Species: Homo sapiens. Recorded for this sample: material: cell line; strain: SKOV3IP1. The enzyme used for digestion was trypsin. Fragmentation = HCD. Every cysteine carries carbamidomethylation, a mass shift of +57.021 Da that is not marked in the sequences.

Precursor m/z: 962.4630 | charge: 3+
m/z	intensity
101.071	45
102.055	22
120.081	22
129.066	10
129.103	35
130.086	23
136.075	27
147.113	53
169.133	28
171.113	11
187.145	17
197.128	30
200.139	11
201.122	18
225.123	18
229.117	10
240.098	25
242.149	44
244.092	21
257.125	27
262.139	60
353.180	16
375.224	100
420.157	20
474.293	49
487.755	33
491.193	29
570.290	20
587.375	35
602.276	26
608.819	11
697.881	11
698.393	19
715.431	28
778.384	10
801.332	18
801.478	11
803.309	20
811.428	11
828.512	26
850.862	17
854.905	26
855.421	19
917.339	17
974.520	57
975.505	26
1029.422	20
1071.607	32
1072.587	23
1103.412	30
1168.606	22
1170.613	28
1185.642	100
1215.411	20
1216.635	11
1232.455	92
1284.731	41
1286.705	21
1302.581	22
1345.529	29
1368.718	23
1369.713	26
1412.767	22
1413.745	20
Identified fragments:
147.113 y1 +K
262.139 y2 +D
375.224 y3 +L
474.293 y4 +V
587.375 y5 +L
715.431 y6 +Q
828.512 y7 +L
1071.607 y9 +NE
1185.642 y10 +N
1284.731 y11 +V
1412.767 y12 +Q
803.309 b8
917.339 b9 +N
1103.412 b11 +GE
1232.455 b12 +E
1345.529 b13 +L
129.103 y1-H2O
130.086 y1-NH3
1168.606 y10-NH3
697.881 y12-H2O^2
1215.411 b12-NH3
201.122 int LD-CO
229.117 int LD
242.149 int LQ
244.092 int EN
257.125 int QQ
101.071 immonium Q
102.055 immonium E
Sequence: VN[Deamidated]GGTDEENGEELQQVNNELQLVLDK
Confidence in the match: probable, 85%
Other candidates: VNGGTDEEN[Deamidated]GEELQQVNNELQLVLDK (outside chance, 15%)
Chemical formula: C119H193N33O50
Monoisotopic mass: 2884.3574 Da
Protein's organism: Homo sapiens
Observed mass: 2884.367 Da
Order not shown by the fragments: V1-E8, G10-E11, N18-E19